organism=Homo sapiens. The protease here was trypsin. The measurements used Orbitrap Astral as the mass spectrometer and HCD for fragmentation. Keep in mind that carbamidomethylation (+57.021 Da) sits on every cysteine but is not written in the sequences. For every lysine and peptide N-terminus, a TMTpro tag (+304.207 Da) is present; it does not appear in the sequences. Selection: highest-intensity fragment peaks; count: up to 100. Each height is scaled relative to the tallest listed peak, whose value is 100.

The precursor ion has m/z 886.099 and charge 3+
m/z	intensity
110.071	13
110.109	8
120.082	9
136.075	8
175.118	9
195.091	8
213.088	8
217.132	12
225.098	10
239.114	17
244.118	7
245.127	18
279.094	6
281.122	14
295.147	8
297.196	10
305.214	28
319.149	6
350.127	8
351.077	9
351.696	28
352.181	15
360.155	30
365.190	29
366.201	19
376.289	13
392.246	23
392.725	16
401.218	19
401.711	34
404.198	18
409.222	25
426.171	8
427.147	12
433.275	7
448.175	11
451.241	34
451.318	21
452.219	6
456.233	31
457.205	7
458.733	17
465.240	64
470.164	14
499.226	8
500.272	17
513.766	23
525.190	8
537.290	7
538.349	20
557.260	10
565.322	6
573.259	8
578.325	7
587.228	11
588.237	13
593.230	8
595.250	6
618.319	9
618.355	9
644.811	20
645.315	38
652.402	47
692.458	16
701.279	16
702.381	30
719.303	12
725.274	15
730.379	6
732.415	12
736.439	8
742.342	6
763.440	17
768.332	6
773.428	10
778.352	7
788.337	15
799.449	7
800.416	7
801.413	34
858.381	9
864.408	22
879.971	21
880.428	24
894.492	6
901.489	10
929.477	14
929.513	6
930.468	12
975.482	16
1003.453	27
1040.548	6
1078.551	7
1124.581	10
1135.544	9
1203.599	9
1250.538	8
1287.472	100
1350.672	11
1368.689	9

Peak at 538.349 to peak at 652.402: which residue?
Difference 114.053, in line with asparagine (N) (residue mass 114.043).

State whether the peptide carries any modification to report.
No, none.

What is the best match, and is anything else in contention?
SNSHAQPFDFPDDNQNSK - firm

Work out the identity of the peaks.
[(110.071, "Imm-H"), (120.082, "Imm-F"), (305.214, "cleaved tag"), (360.155, "int. PFD"), (392.246, "b(1)"), (451.318, "y(1)"), (456.233, "b(6)-H2O++"), (465.240, "b(6)++"), (513.766, "b(7)++"), (538.349, "y(2)"), (565.322, "a(3)"), (644.811, "b(9)++"), (652.402, "y(3)"), (702.381, "a(4)"), (719.303, "int. PFDFPD"), (730.379, "b(4)"), (742.342, "y(10)++"), (801.413, "b(5)"), (864.408, "y(12)++"), (880.428, "prec-NH3+++"), (894.492, "y(5)"), (929.477, "b(6)"), (1203.599, "y(8)-H2O"), (1350.672, "y(9)-H2O")]

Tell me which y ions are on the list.
y1, y2, y3, y5, y10 and y12.

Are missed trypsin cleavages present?
Zero missed sites.

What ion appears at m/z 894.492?
The ion y(5) gives the peak at m/z 894.492; it corresponds to the last 5 residues (NQNSK), charge 1+.